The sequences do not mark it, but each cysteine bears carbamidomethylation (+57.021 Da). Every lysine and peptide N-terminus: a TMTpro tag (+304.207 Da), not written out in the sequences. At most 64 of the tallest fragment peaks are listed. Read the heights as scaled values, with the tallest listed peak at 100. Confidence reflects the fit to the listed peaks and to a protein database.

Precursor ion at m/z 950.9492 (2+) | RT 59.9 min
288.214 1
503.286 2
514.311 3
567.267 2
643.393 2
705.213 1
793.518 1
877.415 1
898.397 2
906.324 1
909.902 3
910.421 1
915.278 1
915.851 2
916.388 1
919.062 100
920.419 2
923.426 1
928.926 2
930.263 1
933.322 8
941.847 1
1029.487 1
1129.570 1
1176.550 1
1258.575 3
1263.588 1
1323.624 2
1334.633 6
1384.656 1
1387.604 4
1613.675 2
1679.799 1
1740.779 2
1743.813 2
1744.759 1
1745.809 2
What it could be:
  M[Oxidation]DASFAGEEEPELR [probable]
Modified residues: oxidation on M1
Intensity explained: 16%
Bond coverage: 7 of 13
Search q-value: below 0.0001
From protein: Hypothetical ATP-binding protein UPF0042, contains P-loop (KY5_1875c, A0A291Q5Y4)
Position in protein: 177-190
Neutral mass: 1899.884 Da
Residues the ladder does not order: M1-D2, A6-E9, P11-E12, L13-R14
Identified fragments:
288.214	y2
503.286	b2-CH4SO
514.311	y4
567.267	b2
1029.487	y9
1176.550	y10
1258.575	b9
1263.588	y11
1334.633	y12
1387.604	b10
1613.675	b12

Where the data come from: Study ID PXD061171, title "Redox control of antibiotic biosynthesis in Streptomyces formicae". Sample source (organism): Streptomyces formicae. The sample: material: whole-cell biomass; medium: SFM agar; time: 5 days growth. Proteins were subjected to digestion with trypsin. Peptides were fragmented with CID and the spectra were recorded on Orbitrap Eclipse.